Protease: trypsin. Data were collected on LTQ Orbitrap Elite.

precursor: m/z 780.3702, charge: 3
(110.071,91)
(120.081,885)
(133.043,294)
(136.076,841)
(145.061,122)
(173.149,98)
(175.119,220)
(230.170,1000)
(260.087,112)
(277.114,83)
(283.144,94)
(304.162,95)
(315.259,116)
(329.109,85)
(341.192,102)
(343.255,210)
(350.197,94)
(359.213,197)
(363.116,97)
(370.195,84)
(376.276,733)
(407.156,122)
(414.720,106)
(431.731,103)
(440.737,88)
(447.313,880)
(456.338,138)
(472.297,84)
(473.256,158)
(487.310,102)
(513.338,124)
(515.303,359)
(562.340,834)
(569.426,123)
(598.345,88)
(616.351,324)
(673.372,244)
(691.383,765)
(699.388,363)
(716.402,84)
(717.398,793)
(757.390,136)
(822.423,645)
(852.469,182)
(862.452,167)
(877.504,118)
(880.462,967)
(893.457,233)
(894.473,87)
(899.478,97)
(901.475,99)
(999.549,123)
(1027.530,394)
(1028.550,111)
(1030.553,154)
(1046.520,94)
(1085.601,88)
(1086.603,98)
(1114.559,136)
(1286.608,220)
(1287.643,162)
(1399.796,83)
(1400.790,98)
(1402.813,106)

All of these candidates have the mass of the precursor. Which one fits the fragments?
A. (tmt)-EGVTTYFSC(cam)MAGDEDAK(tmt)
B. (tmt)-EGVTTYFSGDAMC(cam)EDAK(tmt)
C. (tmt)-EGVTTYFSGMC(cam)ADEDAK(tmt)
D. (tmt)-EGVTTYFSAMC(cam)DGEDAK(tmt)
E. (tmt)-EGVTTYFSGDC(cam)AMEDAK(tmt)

E fits best.

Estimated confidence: 99%
Identified fragments: {"230.170": "cleaved tag", "880.462": "b(6)", "120.081": "imm. F", "447.313": "y(2)", "136.076": "imm. Y", "562.340": "y(3)", "717.398": "b(5)", "691.383": "y(4)", "376.276": "y(1)", "822.423": "y(5)", "1027.530": "b(7)", "699.388": "b(5)-18", "515.303": "b(3)", "616.351": "b(4)", "133.043": "imm. C(cam)", "673.372": "y(4)-18", "893.457": "y(6)", "1286.608": "b(10)", "359.213": "b(1)", "852.469": "a(6)", "862.452": "b(6)-18", "1114.559": "b(8)", "407.156": "internal-FSGD", "145.061": "internal-SG", "260.087": "internal-SGD", "487.310": "a(3)", "363.116": "internal-C(cam)AM", "598.345": "b(4)-18"}